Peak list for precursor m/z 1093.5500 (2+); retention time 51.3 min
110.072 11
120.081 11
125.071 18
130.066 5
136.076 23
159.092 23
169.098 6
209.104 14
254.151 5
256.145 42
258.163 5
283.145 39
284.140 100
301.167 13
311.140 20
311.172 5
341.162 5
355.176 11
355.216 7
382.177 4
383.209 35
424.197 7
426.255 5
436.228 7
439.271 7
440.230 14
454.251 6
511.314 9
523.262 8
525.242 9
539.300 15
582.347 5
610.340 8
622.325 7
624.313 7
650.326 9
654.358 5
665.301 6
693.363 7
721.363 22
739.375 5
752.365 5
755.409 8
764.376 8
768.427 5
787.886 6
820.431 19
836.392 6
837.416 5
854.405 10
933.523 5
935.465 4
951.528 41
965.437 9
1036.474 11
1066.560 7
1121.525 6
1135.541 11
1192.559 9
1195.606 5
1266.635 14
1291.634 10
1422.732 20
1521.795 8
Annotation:
- 439.271: y4
- 654.358: y7
- 755.409: y8
- 951.528: y10
- 1066.560: y11
- 1195.606: y12
- 1266.635: y13
- 1422.732: y15
- 1521.795: y16
- 311.140: b2
- 382.177: b3
- 665.301: b5
- 764.376: b6
- 933.523: y10-H2O
- 283.145: a2
- 355.176: internal APW
- 383.209: internal PWV
- 440.230: internal PWVG
- 539.300: internal PWVGV
- 610.340: internal PWVGVA
- 110.072: immonium H
- 120.081: immonium F
- 136.076: immonium Y
- 159.092: immonium W
Rank 1: YFAPWVGVAEDPVTGSAHAVL
Probability: 99%
PTMs: none
Molecular formula: C103H148N24O29
Theoretical neutral mass: 2185.0844 Da
Precursor error: +0.5 ppm
Share of listed intensity explained: 44%
Taxon: Homo sapiens
Order not shown by the fragments: Y1-F2, P4-W5, G7-V8, P12-V13, G15-A17, H18-L21

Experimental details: organism=Homo sapiens. Tandem mass spectra were obtained by HCD.